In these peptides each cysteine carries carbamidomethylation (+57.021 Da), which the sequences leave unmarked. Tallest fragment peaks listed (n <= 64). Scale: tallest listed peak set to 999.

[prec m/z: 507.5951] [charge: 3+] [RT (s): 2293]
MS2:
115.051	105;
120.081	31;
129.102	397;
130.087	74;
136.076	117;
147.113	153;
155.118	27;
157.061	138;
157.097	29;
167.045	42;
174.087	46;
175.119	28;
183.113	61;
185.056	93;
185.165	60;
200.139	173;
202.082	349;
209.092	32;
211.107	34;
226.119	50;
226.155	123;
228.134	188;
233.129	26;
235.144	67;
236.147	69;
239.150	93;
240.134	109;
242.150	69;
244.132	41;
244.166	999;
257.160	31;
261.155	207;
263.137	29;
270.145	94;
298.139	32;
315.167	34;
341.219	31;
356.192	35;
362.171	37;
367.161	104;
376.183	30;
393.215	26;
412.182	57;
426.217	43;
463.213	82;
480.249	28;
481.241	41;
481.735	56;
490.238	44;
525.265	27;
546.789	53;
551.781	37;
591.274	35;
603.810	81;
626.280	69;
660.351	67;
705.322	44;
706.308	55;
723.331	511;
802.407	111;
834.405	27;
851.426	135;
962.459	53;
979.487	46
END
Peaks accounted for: 129.10 is y(1)-H2O, 130.09 is y(1)-NH3, 136.08 is imm Y, 147.11 is y(1), 174.09 is a(2), 185.06 is b(2)-NH3, 200.14 is internal NL-CO, 202.08 is b(2), 226.16 is internal KP, 228.13 is internal NL, 242.15 is internal IQ, 244.13 is y(2)-NH3, 257.16 is internal QK, 261.16 is y(2), 298.14 is b(3)-NH3, 315.17 is b(3), 341.22 is internal LNI, 356.19 is internal NIQ, 362.17 is y(6)^2+, 376.18 is y(3), 412.18 is b(4)-NH3, 426.22 is y(7)^2+, 463.21 is y(4), 481.24 is y(8)-H2O^2+, 481.74 is y(8)-NH3^2+, 525.27 is b(5)-NH3, 546.79 is y(9)^2+, 603.81 is y(10)^2+, 626.28 is y(5), 660.35 is y(11)^2+, 705.32 is y(6)-H2O, 706.31 is y(6)-NH3, 723.33 is y(6), 834.41 is y(7)-NH3, 851.43 is y(7), 962.46 is y(8)-NH3, 979.49 is y(8)
Candidate: SNLNIQKPYSDNK
How sure: high, 99%
Mods: none; Calculated monoisotopic mass: 1519.7631 Da; Intensity explained: 60%; Bonds covered: 11 of 12; From protein: Putative TonB dependent receptor (PBR_1641, D8DVN3); Protein's organism: Segatella baroniae; Observed mass: 1519.763 Da

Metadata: The sample was taken from Segatella baroniae B14. Recorded for this sample: strain: B14; material: cells; medium: M2-B. Digestion: trypsin. Instrument: Q Exactive HF, HCD.